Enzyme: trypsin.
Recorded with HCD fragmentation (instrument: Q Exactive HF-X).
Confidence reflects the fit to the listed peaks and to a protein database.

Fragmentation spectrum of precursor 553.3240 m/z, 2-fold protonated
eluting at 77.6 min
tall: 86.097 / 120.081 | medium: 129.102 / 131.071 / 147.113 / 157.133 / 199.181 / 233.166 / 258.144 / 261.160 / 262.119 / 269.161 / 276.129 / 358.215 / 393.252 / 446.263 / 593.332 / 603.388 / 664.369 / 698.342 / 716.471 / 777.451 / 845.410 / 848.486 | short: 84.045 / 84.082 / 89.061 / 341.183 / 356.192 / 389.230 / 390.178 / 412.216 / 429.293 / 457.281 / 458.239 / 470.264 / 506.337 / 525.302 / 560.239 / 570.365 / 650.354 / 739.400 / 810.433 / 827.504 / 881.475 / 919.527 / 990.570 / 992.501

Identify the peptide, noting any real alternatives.
GGFQIPIFVK 99%

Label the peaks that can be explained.
84.045 = imm(Q-NH3); 84.082 = imm(K-NH3); 86.097 = imm(L/I); 120.081 = imm(F); 129.102 = y1-H2O+; 147.113 = y1+; 233.166 = IF-CO internal; 261.160 = IF internal; 262.119 = b3+; 358.215 = PIF internal; 390.178 = b4+; 393.252 = y3+; 457.281 = PIFV internal; 506.337 = y4+; 603.388 = y5+; 716.471 = y6+; 827.504 = y7-NH3+
Probable second peptide in the scan: IINEPTAAALAFGLEK, charge 3, m/z 553.31; its peaks: 446.263 = y4+; 470.264 = b4+; 593.332 = y5+; 664.369 = y6+; 739.400 = b7+; 777.451 = y7+; 810.433 = b8+; 848.486 = y8+; 881.475 = b9+; 919.527 = y9+; 990.570 = y10+